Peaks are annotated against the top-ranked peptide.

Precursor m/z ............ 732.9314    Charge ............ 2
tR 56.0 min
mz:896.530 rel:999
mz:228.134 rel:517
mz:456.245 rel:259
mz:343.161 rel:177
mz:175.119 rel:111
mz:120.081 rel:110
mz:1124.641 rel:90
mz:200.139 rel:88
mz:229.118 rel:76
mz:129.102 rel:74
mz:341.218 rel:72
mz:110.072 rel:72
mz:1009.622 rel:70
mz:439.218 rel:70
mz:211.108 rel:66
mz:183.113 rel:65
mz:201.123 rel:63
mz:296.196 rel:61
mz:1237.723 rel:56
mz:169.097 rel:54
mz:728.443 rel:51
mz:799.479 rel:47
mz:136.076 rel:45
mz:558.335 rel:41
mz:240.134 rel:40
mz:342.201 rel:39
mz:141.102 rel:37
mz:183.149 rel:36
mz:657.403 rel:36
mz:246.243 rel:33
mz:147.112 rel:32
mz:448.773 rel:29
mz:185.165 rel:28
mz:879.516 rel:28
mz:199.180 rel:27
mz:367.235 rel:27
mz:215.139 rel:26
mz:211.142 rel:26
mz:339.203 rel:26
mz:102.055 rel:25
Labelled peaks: 175.119 y(1) +R; 558.335 y(5); 657.403 y(6) +V; 728.443 y(7) +A; 799.479 y(8) +A; 896.530 y(9) +P; 448.773 y(9)^2+; 1009.622 y(10) +I; 1124.641 y(11) +D; 1237.723 y(12) +L; 228.134 b(2) +IN; 341.218 b(3) +L; 456.245 b(4) +D; 211.108 b(2)-NH3; 439.218 b(4)-NH3; 200.139 a(2); 141.102 PA-CO internal; 169.097 PA internal; 183.149 IP-CO internal; 201.123 LD-CO internal; 211.142 IP internal; 229.118 LD internal; 240.134 PAA internal; 339.203 PAAV internal; 342.201 LDI internal; 343.161 NLD internal
First choice: INLDIPAAVAQALR
Confidence in the match: 50%
Lower-ranked matches: INIDIPAAVAQALR - 50%
The I/L forms fit the peaks equally well.
Measured neutral mass: 1463.848 Da

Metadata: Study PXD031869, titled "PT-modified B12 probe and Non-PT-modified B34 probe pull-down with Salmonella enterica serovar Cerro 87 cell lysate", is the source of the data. Source species: Salmonella enterica subsp. enterica serovar Cerro. Conditions of this sample: strain: Cerro 87; material: cell lysate pull-down; medium: LB; treatment: PT-modified DNA probe B12 pull-down. Peptides were generated by digestion with trypsin. The mass spectrometer used for acquisition was Q Exactive.